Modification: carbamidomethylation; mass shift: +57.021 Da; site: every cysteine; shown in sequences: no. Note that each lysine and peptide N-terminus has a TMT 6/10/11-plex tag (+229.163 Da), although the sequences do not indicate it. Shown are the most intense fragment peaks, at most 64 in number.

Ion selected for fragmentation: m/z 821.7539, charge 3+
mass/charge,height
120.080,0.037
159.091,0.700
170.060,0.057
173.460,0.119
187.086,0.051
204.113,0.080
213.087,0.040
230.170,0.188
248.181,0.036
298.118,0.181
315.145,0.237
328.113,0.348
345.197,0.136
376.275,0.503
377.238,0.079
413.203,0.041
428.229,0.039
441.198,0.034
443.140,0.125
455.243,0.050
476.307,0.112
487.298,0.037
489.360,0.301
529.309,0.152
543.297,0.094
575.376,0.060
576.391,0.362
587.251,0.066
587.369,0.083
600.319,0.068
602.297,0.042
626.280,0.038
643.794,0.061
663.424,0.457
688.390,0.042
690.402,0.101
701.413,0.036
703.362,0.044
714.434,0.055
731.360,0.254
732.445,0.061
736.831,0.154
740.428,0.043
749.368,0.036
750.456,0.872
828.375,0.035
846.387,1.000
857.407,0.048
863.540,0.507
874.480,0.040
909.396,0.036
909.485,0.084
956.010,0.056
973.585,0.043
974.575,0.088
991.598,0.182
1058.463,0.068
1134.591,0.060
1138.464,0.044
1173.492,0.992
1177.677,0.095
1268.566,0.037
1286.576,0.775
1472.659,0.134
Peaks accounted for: 159.091 = imm. W, 213.087 = int. DP, 230.170 = tag ion, 315.145 = int. WQ, 328.113 = int. DPD, 345.197 = b1, 376.275 = y1, 428.229 = int. IWQ, 441.198 = int. PDDI, 443.140 = int. DPDD, 487.298 = y7-18^2+, 489.360 = y2, 543.297 = b3, 576.391 = y3, 600.319 = b4, 663.424 = y4, 703.362 = a5, 731.360 = b5, 732.445 = y5-18, 750.456 = y5, 828.375 = b6-18, 846.387 = b6, 863.540 = y6, 973.585 = y7-18, 974.575 = y7-17, 991.598 = y7, 1058.463 = b8, 1173.492 = b9, 1177.677 = y8, 1268.566 = b10-18, 1286.576 = b10, 1472.659 = b11
Peptide: DPTGMDPDDIWQLSSSLK
Match probability: 99%
Formula: C102[13C]8H173N23[15N]2O36S
Calculated monoisotopic mass: 2462.2405 Da
Mass error: -0.2 ppm
Backbone bonds with an ion: 15 of 17
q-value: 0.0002
Protein: Signal peptidase complex subunit 2 (SPCS2, Q15005)
Position in protein: 147-164
Order not shown by the fragments: P2-T3, P7-D8

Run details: Material from Homo sapiens was analysed. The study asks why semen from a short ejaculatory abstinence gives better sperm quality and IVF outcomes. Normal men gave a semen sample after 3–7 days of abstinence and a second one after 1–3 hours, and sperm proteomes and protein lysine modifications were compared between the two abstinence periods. Sample details: material: sperm from semen; clinical group: normal. Proteolytic enzyme: trypsin. The mass spectrometer used was Orbitrap Fusion, with HCD as the fragmentation method.